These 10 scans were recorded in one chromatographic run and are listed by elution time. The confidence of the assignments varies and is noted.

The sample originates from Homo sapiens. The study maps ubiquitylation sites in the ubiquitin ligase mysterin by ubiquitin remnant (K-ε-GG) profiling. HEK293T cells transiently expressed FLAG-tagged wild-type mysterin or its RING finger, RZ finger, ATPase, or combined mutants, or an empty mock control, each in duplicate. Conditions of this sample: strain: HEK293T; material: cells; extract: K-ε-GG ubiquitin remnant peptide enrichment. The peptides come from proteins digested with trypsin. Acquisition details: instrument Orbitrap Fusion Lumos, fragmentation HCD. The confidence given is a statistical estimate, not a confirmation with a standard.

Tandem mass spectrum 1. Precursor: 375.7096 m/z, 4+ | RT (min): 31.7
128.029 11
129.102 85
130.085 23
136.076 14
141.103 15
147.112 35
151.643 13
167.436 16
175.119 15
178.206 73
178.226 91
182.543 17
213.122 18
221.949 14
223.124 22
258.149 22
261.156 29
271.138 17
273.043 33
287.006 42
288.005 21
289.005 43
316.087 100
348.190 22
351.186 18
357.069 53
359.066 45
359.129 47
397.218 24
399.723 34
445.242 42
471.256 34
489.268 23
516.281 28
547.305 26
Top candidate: KTSATVGPK[GG]APSGGK, probability 0.90
Source protein: Histone H2AX (H2AX, P16104)
Location: 120-134
Peak assignments: 129.102 [y1-18], 445.242 [y5], 147.112 [y1], 471.256 [b5-18], 261.156 [y3], 516.281 [y6], 397.218 [internal GPK[GG]], 489.268 [b5], 130.085 [y1-17], 223.124 [y5^2+], 348.190 [y4], 213.122 [b2-17]

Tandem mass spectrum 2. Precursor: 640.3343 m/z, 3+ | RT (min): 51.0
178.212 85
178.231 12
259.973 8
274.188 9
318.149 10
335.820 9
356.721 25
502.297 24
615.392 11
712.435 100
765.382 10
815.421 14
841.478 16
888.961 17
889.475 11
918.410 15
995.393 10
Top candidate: AAFSKDESK[GG]EPIVEVR, probability 0.55; AAFSK[GG]DESKEPIVEVR, probability 0.35
Source protein: Neural cell adhesion molecule 1 (NCAM1, P13591)
Location: 777-792
Peak assignments for the leading candidate: 712.435 [y6], 356.721 [y6^2+], 502.297 [y4], 888.961 [y14^2+], 841.478 [y7], 815.421 [y13^2+], 274.188 [y2]

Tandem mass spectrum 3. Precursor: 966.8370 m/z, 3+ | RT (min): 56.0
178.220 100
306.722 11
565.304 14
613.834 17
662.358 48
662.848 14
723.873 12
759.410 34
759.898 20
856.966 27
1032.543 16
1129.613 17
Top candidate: LTQSK[GG]QQQMPPPPPPPPPPPPAGGTGGK, probability 0.60; something unlisted, probability 0.40
Peak assignments: 662.358 [y15^2+], 759.410 [y17^2+], 1129.613 [y13], 613.834 [y14^2+], 1032.543 [y12], 565.304 [y13^2+]

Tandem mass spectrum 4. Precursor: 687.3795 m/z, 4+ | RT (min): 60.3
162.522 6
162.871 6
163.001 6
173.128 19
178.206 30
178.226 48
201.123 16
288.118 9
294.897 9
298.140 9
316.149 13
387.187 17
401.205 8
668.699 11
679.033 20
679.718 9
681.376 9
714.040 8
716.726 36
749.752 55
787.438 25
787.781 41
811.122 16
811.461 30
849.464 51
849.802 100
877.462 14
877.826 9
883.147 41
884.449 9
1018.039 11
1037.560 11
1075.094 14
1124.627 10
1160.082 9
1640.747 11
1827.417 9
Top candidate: VTDAIVLLDREQGGK[GG]DKLQAHGIR, probability 0.45; VTDAIVLLDREQGGKDK[GG]LQAHGIR, probability 0.45
Source protein: Uridine 5'-monophosphate synthase (UMPS, P11172)
Location: 146-169
Peak assignments for the leading candidate: 849.802 [y22^3+ 13C], 749.752 [y19^3+], 849.464 [y22^3+], 883.147 [y23^3+], 716.726 [y18^3+], 811.461 [y21^3+ 13C], 787.438 [y20^3+], 679.033 [y17^3+], 173.128 [a2], 387.187 [b4], 201.123 [b2], 811.122 [y21^3+], 316.149 [b3], 1018.039 [y17^2+], 298.140 [b3-18], 288.118 [internal TDA], 681.376 [y6], 401.205 [internal TDAI]

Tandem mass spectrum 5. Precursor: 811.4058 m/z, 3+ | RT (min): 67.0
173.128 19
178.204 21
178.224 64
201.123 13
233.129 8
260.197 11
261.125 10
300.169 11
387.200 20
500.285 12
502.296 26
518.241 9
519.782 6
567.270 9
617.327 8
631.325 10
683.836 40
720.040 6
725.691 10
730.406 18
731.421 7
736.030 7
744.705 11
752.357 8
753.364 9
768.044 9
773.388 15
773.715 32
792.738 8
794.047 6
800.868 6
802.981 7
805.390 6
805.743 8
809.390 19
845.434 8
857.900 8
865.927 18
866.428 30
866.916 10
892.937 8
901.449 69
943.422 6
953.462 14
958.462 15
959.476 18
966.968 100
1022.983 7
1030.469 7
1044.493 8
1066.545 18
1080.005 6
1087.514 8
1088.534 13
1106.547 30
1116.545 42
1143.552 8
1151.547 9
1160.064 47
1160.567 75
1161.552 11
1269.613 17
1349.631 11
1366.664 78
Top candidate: ISGK[GG]MALNHPYFNDLDNQIK, probability 0.99
Source protein: Cyclin-dependent kinase 1 (CDK1, P06493)
Location: 276-295
Peak assignments: 966.968 [y16^2+], 1366.664 [y11], 1160.567 [y19^2+ 13C], 901.449 [y15^2+], 1160.064 [y19^2+], 1116.545 [y18^2+], 683.836 [y11^2+], 773.715 [y19^3+], 866.428 [y14^2+ 13C], 1106.547 [y9], 502.296 [y4], 387.200 [internal SGK[GG]], 809.390 [y13^2+], 173.128 [a2], 959.476 [y8], 730.406 [y6], 1066.545 [b9], 865.927 [y14^2+], 1269.613 [y10], 958.462 [y16-17^2+], 201.123 [b2], 1088.534 [y9-18], 500.285 [b4], 300.169 [internal GK[GG]], 260.197 [y2], 1349.631 [y11-17], 744.705 [y18^3+], 631.325 [b5], 261.125 [internal PY], 725.691 [y17^3+], 1151.547 [y19-17^2+], 518.241 [internal SGK[GG]M], 617.327 [y5], 233.129 [internal PY-28], 752.357 [y12^2+], 845.434 [y7], 892.937 [y15-17^2+], 1143.552 [b19^2+], 1022.983 [b17^2+], 800.868 [y13-17^2+]

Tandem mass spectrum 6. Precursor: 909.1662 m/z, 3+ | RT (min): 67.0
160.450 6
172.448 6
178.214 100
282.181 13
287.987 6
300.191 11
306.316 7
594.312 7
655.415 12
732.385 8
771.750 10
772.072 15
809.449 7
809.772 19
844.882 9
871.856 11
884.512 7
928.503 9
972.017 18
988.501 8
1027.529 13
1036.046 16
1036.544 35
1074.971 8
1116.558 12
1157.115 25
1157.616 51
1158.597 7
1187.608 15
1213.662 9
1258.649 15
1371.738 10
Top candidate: VSLIK[GG]QSAQLTALAAQQQAAGKEEK, probability 0.90
Source protein: Synapse-associated protein 1 (SYAP1, Q96A49)
Location: 206-230
Peak assignments: 1157.616 [y21^2+ 13C], 1036.544 [y20^2+ 13C], 1157.115 [y21^2+], 972.017 [y19^2+], 1036.046 [y20^2+], 1187.608 [y11], 1258.649 [y12], 1027.529 [y20-17^2+], 282.181 [b3-18], 655.415 [b5], 1116.558 [y10], 300.191 [b3], 1371.738 [y13], 1213.662 [y22^2+], 928.503 [y18^2+], 988.501 [y9], 732.385 [y7], 594.312 [y11^2+]

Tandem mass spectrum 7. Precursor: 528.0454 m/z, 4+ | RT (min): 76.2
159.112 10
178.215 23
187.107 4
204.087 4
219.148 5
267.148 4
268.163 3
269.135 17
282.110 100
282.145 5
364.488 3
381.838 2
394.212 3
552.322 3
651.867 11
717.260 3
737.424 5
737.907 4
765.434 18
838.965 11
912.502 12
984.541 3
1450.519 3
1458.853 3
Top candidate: VSVFFGGLSIKK[GG]DEEVLK, probability 0.45; VSVFFGGLSIK[GG]KDEEVLK, probability 0.40; VSVFFGGLSIKKDEEVLK[GG], probability 0.05
Source protein: ATP-dependent RNA helicase DDX39A (DDX39A, O00148)
Location: 144-161
Peak assignments for the leading candidate: 765.434 [y13^2+], 912.502 [y15^2+], 838.965 [y14^2+], 651.867 [y10^2+], 159.112 [a2], 737.907 [b13-18^2+], 187.107 [b2], 394.212 [internal VFF], 268.163 [b3-18]

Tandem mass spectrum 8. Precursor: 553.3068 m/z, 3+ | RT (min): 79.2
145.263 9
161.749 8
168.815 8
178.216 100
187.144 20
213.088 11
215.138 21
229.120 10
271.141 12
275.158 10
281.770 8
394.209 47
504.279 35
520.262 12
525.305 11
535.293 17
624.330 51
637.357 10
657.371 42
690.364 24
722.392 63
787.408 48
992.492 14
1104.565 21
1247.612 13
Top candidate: LTPK[GG]IGFPWSEIR, probability 0.90
Peak assignments: 722.392 [y11^2+], 787.408 [y6], 394.209 [y6^2+], 657.371 [internal PK[GG]IGF], 504.279 [y4], 690.364 [y5], 1104.565 [y9], 215.138 [b2], 187.144 [a2]

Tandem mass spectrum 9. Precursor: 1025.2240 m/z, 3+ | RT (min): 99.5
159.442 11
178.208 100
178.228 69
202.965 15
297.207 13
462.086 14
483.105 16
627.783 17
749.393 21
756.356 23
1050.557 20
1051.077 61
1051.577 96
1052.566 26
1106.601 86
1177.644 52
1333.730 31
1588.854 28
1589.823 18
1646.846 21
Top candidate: LPFK[GG]ATTPVIM[Oxidation]VGPGTGVAPFIGFIQER, probability 0.60; something unlisted, probability 0.40
Peak assignments: 1106.601 [y9], 1177.644 [y10], 1333.730 [y12], 1588.854 [y15], 1052.566 [y20^2+], 749.393 [y6]

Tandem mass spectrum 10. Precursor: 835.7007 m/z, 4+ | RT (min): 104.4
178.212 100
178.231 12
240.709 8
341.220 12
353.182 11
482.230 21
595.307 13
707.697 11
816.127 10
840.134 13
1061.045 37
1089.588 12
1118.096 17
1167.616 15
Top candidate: [Gln->pyro-Glu]-QIQELVEAIVLPMNHK[GG]EKFENLGIQPPK, probability 0.30; [Gln->pyro-Glu]-QIQELVEAIVLPMNHKEK[GG]FENLGIQPPK, probability 0.25; something unlisted, probability 0.45
Peak assignments for the leading candidate: 1061.045 [y17^2+], 482.230 [b4], 595.307 [b5], 1089.588 [b10-17], 341.220 [y3], 707.697 [y17^3+], 353.182 [b3], 816.127 [y20^3+]